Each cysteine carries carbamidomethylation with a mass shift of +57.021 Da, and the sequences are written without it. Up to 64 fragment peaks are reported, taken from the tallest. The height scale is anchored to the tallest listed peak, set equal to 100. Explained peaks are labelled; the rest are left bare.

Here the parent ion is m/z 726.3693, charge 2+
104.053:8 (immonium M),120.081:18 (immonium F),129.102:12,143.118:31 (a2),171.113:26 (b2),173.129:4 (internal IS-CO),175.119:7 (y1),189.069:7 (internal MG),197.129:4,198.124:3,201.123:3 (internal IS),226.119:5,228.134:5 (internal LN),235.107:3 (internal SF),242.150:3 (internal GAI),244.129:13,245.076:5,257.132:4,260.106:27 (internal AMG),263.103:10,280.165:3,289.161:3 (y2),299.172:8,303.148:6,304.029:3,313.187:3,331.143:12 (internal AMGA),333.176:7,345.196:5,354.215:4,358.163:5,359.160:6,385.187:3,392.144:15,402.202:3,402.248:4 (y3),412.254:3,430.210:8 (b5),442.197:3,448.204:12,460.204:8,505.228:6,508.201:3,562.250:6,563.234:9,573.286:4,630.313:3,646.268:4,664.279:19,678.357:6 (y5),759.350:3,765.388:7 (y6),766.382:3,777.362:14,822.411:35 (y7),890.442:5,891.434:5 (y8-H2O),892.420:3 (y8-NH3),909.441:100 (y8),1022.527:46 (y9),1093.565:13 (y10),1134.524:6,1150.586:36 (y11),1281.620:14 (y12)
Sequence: VAMGAISGSFELNR
Reliability: firm
Could also be: nothing close
Mods: none
Chemical formula: C62H102N18O20S
Monoisotopic mass: 1450.7238 Da
Explained intensity: 65%
Bonds covered: 11 of 13
From protein: DHHA1 domain protein (HCBAA847_1699, A0AAI8MP92)
Residues: 188-201
Measured neutral mass: 1450.724 Da
Order taken from the database: V1-A2, F10-E11

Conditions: Source species: Helicobacter cinaedi CCUG 18818 = ATCC BAA-847. Sample details: strain: ATCC BAA-847. Proteolysis: trypsin. Which instrument? Q Exactive HF.